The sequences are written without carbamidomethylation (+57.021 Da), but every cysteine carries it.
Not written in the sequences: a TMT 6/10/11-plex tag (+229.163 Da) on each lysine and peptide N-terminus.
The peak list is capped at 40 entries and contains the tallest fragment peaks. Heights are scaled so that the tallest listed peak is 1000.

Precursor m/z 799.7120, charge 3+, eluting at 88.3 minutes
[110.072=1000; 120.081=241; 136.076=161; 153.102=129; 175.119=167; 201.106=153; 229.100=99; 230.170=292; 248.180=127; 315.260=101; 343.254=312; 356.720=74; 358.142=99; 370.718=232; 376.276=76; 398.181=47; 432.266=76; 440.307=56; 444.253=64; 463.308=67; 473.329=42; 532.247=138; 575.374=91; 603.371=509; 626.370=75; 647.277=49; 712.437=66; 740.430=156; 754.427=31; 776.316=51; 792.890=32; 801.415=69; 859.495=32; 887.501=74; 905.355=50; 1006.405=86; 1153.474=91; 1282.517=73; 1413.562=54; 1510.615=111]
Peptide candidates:
1. IPYHFPMEFTEEDNQDR (90%)
Calculated monoisotopic mass: 2396.0946 Da | Error: +8.2 ppm | From protein: Clusterin (CLU, A0ABI7ZKA1) | Protein positions: 275-291 | Order taken from the database: N14-D16
Interpreted peaks: [(110.07, "Imm-H"), (603.37, "b3+"), (343.25, "b1+"), (230.17, "intact tag"), (120.08, "Imm-F"), (370.72, "b4++"), (175.12, "y1+"), (136.08, "Imm-Y"), (740.43, "b4+"), (201.11, "internal PM-CO"), (532.25, "y4+"), (1510.62, "y12+"), (315.26, "a1+"), (358.14, "internal PME"), (229.10, "internal PM"), (1153.47, "y9+"), (575.37, "a3+"), (1006.41, "y8+"), (887.50, "b5+"), (1282.52, "y10+"), (712.44, "a4+"), (444.25, "b5++"), (440.31, "b2+"), (1413.56, "y11+"), (776.32, "y6+"), (905.36, "y7+"), (647.28, "y5+"), (398.18, "internal PYH")]

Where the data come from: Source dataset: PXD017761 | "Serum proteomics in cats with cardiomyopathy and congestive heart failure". The sample was taken from Felis catus. The enzyme used for digestion was trypsin. The data come from Q Exactive.